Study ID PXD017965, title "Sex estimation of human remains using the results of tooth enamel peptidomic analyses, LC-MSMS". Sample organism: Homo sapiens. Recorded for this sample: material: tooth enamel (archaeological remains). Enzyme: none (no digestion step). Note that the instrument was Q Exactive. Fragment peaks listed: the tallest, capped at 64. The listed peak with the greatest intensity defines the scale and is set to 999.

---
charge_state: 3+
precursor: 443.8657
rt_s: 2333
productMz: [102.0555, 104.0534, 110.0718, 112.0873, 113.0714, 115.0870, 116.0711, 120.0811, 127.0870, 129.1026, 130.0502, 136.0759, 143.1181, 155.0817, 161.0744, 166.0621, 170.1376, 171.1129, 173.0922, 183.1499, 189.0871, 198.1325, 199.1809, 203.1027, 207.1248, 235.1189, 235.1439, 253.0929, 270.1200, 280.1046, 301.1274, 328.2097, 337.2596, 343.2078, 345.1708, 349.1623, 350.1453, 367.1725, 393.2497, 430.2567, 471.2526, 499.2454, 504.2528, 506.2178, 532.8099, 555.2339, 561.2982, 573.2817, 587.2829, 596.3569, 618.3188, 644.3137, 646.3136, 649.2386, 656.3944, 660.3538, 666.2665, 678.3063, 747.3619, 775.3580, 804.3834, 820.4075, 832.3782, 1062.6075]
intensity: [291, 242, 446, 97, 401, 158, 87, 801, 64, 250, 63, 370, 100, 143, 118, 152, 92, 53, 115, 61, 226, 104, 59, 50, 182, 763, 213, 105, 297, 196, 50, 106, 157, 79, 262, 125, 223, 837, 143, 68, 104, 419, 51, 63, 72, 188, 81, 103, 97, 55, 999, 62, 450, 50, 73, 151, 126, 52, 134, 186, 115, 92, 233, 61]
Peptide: GMRPGFEGMPHN 99%
Modifications: none
Precursor error: -0.1 ppm
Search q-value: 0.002
Precursor neutral mass: 1328.575 Da
Order not shown by the fragments: G1-R3, P4-G5, H11-N12
Fragment annotation: 270.1200 = y2, 367.1725 = y3, 555.2339 = y5, 345.1708 = b3, 499.2454 = b5, 646.3136 = b6, 775.3580 = b7, 832.3782 = b8, 253.0929 = y2-NH3, 349.1623 = y3-H2O, 350.1453 = y3-NH3, 666.2665 = y6-H2O, 161.0744 = a2, 471.2526 = a5, 618.3188 = a6, 747.3619 = a7, 804.3834 = a8, 127.0870 = internal PG-CO, 155.0817 = internal PG, 207.1248 = internal PH-CO, 235.1189 = internal PH, 102.0555 = imm(E), 104.0534 = imm(M), 110.0718 = imm(H), 112.0873 = imm(R-NH3), 120.0811 = imm(F)